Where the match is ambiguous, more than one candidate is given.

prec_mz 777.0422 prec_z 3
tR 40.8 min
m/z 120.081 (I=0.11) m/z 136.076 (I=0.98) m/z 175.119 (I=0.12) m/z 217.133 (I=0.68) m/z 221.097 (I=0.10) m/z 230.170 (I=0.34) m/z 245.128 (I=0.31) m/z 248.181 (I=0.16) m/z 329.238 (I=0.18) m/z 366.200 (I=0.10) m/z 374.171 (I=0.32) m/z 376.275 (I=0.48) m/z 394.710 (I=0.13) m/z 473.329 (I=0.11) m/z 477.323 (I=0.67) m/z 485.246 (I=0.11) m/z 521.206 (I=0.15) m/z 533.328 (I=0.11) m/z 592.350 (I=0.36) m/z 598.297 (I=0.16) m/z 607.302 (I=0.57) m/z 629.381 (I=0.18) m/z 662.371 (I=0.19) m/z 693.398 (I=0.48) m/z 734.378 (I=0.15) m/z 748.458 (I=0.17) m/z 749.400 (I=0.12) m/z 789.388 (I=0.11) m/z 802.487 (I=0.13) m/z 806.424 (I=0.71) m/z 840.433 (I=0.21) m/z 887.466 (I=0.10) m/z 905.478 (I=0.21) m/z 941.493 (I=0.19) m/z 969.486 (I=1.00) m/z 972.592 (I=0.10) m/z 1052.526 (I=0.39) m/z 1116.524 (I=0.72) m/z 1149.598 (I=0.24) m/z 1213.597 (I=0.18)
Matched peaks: 376.275 = y1; 477.323 = y2; 592.350 = y3; 693.398 = y4; 840.433 = y5; 485.246 = y6^2; 607.302 = y8^2; 329.238 = b1; 533.328 = b3; 662.371 = b4; 749.400 = b5; 806.424 = b6; 969.486 = b7; 1116.524 = b8; 905.478 = y6-64; 1149.598 = y8-64; 598.297 = y8-18^2; 1052.526 = b8-64; 941.493 = a7; 217.133 = int PF-28; 245.128 = int PF; 374.171 = int PFE; 521.206 = int M[Oxidation]PFE; 120.081 = immonium F; 136.076 = immonium Y; 230.170 = whole tag
Call: [TMT6plex]-VGFESGYM[Oxidation]PFEM[Oxidation]TDTK[TMT6plex]
Certainty: high
Molecular formula: C98[13C]8H159N19[15N]2O33S2
Theoretical neutral mass: 2328.1060 Da
Matched intensity: 84%
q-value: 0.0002
From protein: Amino acid ABC transporter substrate-binding protein (DQK91_19230, A0A6P1ZBH2)
Position in protein: 42-57
Taxon: Oceanidesulfovibrio marinus

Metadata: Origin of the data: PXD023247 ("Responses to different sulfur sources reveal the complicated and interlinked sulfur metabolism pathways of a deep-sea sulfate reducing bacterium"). The origin of the sample is Oceanidesulfovibrio marinus. Sample conditions: run type: fraction series; strain: CS1; material: cells. Proteins were subjected to digestion with trypsin. Fragmentation by HCD; spectra measured on Q Exactive Plus.